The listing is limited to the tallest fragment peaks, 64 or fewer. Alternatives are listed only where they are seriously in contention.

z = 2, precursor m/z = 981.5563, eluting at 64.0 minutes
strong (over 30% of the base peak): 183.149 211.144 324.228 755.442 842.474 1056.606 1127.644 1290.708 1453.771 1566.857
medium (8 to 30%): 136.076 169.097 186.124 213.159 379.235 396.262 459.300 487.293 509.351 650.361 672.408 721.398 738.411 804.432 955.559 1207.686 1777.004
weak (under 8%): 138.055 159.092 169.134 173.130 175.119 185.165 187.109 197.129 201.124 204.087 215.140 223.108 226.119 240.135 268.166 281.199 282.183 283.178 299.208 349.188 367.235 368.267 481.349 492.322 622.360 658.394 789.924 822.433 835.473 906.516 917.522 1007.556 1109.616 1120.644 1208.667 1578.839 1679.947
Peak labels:
* 658.394 = y6
* 755.442 = y7 +P
* 842.474 = y8 +S
* 955.559 = y9 +L
* 1056.606 = y10 +T
* 1127.644 = y11 +A
* 1290.708 = y12 +Y
* 1453.771 = y13 +Y
* 1566.857 = y14 +L
* 1679.947 = y15 +I
* 1777.004 = y16 +P
* 186.124 = b2 +GK
* 283.178 = b3 +P
* 396.262 = b4 +I
* 509.351 = b5 +L
* 672.408 = b6 +Y
* 835.473 = b7 +Y
* 906.516 = b8 +A
* 1007.556 = b9 +T
* 1120.644 = b10 +L
* 213.159 = y2-H2O
* 738.411 = y7-NH3
* 169.097 = b2-NH3
* 379.235 = b4-NH3
* 492.322 = b5-NH3
* 368.267 = a4
* 481.349 = a5
* 173.130 = LS-CO internal
* 183.149 = PI-CO internal
* 187.109 = SV internal
* 197.129 = TL-H2O internal
* 201.124 = LS internal
* 211.144 = PI internal
* 215.140 = TL internal
* 324.228 = PIL internal
* 487.293 = PILY internal
* 721.398 = PILYYA internal
* 136.076 = immonium Y
Matches: {"GKPILYYATLSPPSRSVL": 0.99}
Molecular formula: C92H148N22O25
Mass error: -0.3 ppm
Bond coverage: 11 of 17
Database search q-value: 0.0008
Protein match: Glutathione S-transferase 1 (HERILL_LOCUS862, A0A7R8UBJ6)
Location: 2-19
Measured neutral mass: 1961.098 Da
Residues the ladder does not order: G1-K2, P13-L18

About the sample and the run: organism=Hermetia illucens. The sample: material: whole larvae; time: fifth-instar larvae, 24 h after challenge; treatment: untreated control; extract: 8 M urea lysate, ultrafiltration filtrate (peptides). Measurement was carried out with no protease digestion. The instrument was Q Exactive HF-X, and the fragmentation method was HCD.